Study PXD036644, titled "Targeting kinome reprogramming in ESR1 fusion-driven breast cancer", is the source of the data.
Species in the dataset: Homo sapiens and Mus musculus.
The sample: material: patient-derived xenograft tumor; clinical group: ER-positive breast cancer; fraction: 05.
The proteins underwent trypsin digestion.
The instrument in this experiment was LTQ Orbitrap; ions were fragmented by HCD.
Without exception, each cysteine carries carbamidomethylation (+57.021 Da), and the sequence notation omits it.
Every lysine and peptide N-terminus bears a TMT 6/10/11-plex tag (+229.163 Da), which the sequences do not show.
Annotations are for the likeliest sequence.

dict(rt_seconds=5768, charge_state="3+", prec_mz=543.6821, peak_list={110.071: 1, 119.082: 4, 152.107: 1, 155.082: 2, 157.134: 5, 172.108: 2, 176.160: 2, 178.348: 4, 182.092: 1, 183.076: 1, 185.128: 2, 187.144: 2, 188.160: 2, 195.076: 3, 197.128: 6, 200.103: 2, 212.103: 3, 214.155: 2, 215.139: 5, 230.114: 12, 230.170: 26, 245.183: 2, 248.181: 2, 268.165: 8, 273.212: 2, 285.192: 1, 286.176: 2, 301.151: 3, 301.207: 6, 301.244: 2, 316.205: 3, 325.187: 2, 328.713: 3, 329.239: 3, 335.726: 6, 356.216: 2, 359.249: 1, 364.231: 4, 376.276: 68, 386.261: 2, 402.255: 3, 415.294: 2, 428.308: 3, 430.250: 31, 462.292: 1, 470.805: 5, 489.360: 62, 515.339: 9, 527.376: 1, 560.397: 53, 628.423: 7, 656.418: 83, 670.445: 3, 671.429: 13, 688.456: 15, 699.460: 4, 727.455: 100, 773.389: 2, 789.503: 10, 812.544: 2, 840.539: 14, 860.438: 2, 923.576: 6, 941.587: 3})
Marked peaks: 376.276 -> y1+, 489.360 -> y2+, 245.183 -> y2++, 560.397 -> y3+, 688.456 -> y4+, 789.503 -> y5+, 301.207 -> b1+, 430.250 -> b2+, 656.418 -> b4+, 727.455 -> b5+, 840.539 -> b6+, 941.587 -> b7+, 359.249 -> y1-NH3+, 670.445 -> y4-H2O+, 671.429 -> y4-NH3+, 923.576 -> b7-H2O+, 273.212 -> a1+, 402.255 -> a2+, 515.339 -> a3+, 628.423 -> a4+, 699.460 -> a5+, 812.544 -> a6+, 157.134 -> IA-CO internal, 172.108 -> QA-CO internal, 185.128 -> IA internal, 187.144 -> LT-CO internal, 197.128 -> LT-H2O internal, 200.103 -> QA internal, 212.103 -> TQ-H2O internal, 215.139 -> LT internal, 230.114 -> TQ internal, 268.165 -> ALT-H2O internal, 286.176 -> ALT internal, 301.151 -> TQA internal, 356.216 -> ELI internal, 230.170 -> intact tag
Likeliest peptide: AELIALTQALK
Confidence: confident, 99%
Modifications: only the fixed ones | Formula: C69[13C]8H135N15[15N]2O20 | Calculated monoisotopic mass: 1628.0278 Da | Precursor mass error: -2.1 ppm | Matched intensity: 89% | Bonds covered: 9 of 10 | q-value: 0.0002 | Observed mass: 1628.024 Da | Order taken from the database: none